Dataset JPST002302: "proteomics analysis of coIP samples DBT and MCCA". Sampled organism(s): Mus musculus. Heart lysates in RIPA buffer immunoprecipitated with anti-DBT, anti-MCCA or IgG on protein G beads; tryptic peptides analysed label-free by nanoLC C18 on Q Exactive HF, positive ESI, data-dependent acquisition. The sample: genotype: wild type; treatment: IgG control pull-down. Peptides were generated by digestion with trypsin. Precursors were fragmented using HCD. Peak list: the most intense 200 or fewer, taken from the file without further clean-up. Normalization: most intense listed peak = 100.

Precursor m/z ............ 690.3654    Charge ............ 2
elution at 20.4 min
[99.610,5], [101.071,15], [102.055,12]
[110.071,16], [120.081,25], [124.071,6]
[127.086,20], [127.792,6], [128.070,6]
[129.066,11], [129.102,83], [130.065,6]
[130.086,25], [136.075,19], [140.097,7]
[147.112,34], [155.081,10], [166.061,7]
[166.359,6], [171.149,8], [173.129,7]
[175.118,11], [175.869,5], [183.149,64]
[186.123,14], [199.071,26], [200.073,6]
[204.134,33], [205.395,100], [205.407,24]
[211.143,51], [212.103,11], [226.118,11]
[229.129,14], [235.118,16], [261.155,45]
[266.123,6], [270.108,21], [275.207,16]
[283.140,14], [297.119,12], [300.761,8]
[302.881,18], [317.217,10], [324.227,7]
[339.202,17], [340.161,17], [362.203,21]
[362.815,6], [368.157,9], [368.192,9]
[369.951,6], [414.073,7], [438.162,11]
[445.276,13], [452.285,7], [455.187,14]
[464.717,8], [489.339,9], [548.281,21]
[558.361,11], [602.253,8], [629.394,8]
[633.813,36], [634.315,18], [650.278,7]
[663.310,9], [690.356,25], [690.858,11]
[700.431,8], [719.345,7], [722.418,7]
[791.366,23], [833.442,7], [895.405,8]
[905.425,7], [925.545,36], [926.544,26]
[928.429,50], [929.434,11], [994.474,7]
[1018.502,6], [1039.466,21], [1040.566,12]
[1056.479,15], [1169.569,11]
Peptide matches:
1. GPGQDPQAALGALGK [0.99]
Mods: none
Molecular formula: C59H98N18O20
Calculated monoisotopic mass: 1378.7205 Da
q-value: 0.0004
From protein: Valine--tRNA ligase (Vars1, Q9Z1Q9)
Residues: 123-137
Neutral mass: 1378.716 Da
Fragment assignments: 101.071 is immonium Q | 127.086 is a2 | 129.102 is y1-H2O | 130.086 is y1-NH3 | 147.112 is y1 | 155.081 is b2 | 186.123 is y2-H2O | 204.134 is y2 | 212.103 is b3 | 283.140 is internal-PGQ | 317.217 is y3 | 340.161 is b4 | 368.192 is internal-PQAA | 438.162 is b5-NH3 | 445.276 is y5 | 455.187 is b5 | 558.361 is y6 | 629.394 is y7 | 700.431 is y8 | 925.545 is y10 | 926.544 is y10 isotope | 1040.566 is y11